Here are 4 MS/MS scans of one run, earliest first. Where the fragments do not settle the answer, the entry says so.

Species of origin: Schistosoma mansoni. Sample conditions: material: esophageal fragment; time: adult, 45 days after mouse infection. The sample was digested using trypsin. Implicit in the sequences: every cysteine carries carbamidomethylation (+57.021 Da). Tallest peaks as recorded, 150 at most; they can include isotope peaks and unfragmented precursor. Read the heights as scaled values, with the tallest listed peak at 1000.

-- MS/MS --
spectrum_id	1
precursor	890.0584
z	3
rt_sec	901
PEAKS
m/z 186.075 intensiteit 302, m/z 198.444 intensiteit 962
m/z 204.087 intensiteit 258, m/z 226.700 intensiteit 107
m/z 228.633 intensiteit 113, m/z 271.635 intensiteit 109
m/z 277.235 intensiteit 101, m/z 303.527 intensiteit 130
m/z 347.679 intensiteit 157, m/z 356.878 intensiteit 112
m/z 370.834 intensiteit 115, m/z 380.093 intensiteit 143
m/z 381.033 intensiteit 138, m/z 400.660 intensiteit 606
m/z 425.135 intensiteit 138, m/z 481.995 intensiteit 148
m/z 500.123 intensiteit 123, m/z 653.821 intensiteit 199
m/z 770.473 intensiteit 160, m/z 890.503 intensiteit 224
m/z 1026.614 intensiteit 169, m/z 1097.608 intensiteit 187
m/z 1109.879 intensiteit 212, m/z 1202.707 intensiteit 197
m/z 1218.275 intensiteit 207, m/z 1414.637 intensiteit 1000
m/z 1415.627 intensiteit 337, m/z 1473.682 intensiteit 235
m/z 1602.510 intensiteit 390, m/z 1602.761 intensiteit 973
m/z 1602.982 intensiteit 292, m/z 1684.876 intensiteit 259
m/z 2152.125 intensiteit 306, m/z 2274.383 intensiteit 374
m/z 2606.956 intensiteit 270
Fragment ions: no assignments
Peptide call: unidentified

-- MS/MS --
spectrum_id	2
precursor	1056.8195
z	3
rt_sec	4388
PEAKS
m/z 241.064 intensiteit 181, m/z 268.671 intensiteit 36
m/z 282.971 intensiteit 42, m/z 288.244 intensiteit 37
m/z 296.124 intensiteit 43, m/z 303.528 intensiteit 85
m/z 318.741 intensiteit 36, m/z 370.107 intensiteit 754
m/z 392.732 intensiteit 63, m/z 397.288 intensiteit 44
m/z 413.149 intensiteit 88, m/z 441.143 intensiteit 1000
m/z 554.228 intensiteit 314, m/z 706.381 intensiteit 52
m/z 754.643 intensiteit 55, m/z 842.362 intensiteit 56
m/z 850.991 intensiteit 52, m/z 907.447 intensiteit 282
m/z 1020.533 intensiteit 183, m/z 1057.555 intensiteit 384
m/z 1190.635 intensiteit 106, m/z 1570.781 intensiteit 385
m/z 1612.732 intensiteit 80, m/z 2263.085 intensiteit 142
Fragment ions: no assignments
Peptide call: no reliable match

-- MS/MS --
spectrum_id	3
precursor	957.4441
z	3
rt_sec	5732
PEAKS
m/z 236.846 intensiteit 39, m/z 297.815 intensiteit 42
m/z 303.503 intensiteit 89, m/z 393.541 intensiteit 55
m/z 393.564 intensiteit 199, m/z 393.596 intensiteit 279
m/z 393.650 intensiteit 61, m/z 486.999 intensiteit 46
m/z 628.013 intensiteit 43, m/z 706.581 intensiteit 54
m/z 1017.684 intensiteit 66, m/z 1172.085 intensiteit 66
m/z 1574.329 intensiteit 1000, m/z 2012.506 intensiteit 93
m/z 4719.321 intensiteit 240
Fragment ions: no assignments
Peptide call: no reliable match

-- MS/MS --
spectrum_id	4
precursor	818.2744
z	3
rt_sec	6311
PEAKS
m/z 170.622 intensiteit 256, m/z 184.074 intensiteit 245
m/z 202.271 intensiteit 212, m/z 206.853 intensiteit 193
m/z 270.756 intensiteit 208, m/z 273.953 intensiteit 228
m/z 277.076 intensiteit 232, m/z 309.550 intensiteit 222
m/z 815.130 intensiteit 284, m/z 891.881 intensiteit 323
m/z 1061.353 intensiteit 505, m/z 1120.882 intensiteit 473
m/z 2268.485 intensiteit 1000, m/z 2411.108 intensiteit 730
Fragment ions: no assignments
Peptide call: no confident match